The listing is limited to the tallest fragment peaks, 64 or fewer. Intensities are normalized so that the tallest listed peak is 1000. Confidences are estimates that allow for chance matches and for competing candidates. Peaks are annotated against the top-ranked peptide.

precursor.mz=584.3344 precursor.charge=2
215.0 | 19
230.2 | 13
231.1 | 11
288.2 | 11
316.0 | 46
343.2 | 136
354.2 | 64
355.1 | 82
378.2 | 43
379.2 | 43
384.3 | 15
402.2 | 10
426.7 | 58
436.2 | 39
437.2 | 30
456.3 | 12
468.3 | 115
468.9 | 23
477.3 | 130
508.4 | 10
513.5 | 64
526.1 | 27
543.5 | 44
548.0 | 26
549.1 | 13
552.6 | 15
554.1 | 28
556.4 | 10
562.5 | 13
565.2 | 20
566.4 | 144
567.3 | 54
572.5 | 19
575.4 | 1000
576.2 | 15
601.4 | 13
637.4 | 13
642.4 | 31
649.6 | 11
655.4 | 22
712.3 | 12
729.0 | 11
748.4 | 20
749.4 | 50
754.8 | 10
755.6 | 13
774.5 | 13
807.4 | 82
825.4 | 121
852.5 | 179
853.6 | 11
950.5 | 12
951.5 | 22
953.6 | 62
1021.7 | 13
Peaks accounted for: 343.2 [y3]; 642.4 [y6]; 378.2 [y7^2]; 852.5 [y8]; 426.7 [y8^2]; 953.6 [y9]; 477.3 [y9^2]; 316.0 [b3]; 655.4 [b6]; 825.4 [b8]; 468.3 [y9-H2O^2]; 807.4 [b8-H2O]; 575.4 [precursor-H2O^2]; 853.6 [y8 isotope]
Peptide call: VDTPIEGIPVK
ID confidence: near certain, 99%
Runners-up: none
Elemental formula: C53H90N12O17; Intensity explained: 65%; Cleavages seen: 6 of 10; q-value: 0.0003; Protein match: Protein translocase subunit SecA 1 (secA1, Q18CN0); Measured neutral mass: 1166.654 Da; Order not fixed by the main ion series: V1-D2, G7-I8, P9-K11

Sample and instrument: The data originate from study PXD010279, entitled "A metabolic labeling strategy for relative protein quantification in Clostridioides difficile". Taxon: Clostridioides difficile 630. Recorded for this sample: strain: 630Δerm; material: cells; extract: cytosolic protein fraction; medium: brain heart infusion (BHI) complex medium; time: late exponential phase; internal standard: 15N-labelled cells grown on 15N-CDCM. The peptides come from proteins digested with trypsin. Which instrument and fragmentation? LTQ Orbitrap Velos and CID. Expect fragment mass errors of up to 0.5 m/z.